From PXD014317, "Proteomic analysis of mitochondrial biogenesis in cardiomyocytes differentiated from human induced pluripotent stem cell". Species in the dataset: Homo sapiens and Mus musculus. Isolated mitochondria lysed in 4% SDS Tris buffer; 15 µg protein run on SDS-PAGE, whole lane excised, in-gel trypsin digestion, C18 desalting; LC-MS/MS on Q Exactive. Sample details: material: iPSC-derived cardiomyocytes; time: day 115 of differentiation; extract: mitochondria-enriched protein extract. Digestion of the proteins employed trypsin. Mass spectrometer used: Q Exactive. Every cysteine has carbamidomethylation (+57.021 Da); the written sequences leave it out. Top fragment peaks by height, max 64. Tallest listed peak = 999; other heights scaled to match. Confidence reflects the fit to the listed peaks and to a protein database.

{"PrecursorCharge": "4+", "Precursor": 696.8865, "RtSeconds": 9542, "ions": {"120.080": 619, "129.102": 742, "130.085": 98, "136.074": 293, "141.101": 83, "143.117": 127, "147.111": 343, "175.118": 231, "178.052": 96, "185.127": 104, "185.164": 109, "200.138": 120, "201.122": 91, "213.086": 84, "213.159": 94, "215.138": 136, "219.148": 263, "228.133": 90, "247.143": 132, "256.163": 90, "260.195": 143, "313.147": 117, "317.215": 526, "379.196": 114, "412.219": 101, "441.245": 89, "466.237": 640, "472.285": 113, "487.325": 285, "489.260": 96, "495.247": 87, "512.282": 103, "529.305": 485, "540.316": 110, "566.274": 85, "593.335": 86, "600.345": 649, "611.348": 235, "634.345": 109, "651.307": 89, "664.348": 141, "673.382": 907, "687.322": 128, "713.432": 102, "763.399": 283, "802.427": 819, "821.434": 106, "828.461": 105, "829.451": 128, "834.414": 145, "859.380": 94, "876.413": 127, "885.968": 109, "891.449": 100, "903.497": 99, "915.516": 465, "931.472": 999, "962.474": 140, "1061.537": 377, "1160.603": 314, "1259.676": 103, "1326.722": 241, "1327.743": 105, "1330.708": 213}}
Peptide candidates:
#1 VFIYHGSSLGVVAKPSQVLEGEAVGIK | secure
Mods: none; Theoretical neutral mass: 2783.5222 Da; Bond coverage: 15 of 26; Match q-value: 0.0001; Protein match: Integrin alpha-7 (ITGA7, Q13683); Residues whose order the peaks leave open: V1-F2, I3-S8, L9-G10, P15-Q17, G21-E22, A23-V24
Fragment ions: 120.080: imm F, 129.102: y1-H2O, 130.085: y1-NH3, 136.074: imm Y, 147.111: y1, 185.164: VL-CO internal, 200.138: AK internal, 201.122: SL internal, 213.159: VL internal, 219.148: a2, 228.133: QV internal, 247.143: b2, 256.163: GVV internal, 260.195: y2, 313.147: PSQ internal, 317.215: y3, 412.219: PSQV internal, 441.245: KPSQ internal, 487.325: y5, 673.382: y7, 802.427: y8, 885.968: b17^2, 891.449: b8, 915.516: y9, 1061.537: b10, 1160.603: b11, 1259.676: b12, 1326.722: y13, 1330.708: b13